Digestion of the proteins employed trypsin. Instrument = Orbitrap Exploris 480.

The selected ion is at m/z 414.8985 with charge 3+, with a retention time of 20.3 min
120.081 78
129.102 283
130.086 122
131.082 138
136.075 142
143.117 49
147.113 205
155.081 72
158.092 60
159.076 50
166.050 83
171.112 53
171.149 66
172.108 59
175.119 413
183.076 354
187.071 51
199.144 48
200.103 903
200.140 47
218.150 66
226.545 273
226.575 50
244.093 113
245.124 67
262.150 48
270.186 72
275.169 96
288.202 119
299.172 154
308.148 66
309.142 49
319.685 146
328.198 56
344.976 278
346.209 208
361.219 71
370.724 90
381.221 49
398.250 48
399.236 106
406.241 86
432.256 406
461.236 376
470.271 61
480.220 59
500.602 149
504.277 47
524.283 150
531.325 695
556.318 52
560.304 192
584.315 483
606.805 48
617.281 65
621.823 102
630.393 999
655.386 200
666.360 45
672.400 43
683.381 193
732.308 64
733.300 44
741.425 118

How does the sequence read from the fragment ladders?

Precursor m/z 414.8985, charge 3+, neutral mass 1241.674 Da.

y ladder, read from the C-terminal end, beginning with water plus a proton (19.018):
y1 147.113: +128.095 = K
y2 218.150: +71.037 = A
y3 275.169: +57.019 = G
y4 346.209: +71.040 = A
y5 461.236: +115.027 = D
y6 560.304: +99.068 = V
Difference between MH+ and the last y ion: 682.38 = an open gap

b ladder (N-terminus first), start = proton (1.007):
b? 399.236: +398.229 = an open gap
b? 470.271: +71.035 = A
b? 584.315: +114.044 = N
b? 683.381: +99.066 = V

Putting the steps together: <gap 398.229>ANVVDAGAK. This is not a full sequence.

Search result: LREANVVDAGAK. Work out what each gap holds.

The gap of 398.229 is LRE, calculated 398.228.
Total: 1241.673 Da calculated, 1241.674 Da from the precursor.

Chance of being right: 0.99
Identified fragments:
129.102 → y_1-H2O
130.086 → y_1-NH3
147.113 → y_1
200.103 → int. AGA
200.140 → y_2-H2O
218.150 → y_2
244.093 → int. DAG
275.169 → y_3
328.198 → y_4-H2O
346.209 → y_4
381.221 → b_3-H2O
399.236 → b_3
461.236 → y_5
470.271 → b_4
556.318 → a_5
560.304 → y_6
584.315 → b_5
655.386 → a_6
666.360 → b_6-NH3
683.381 → b_6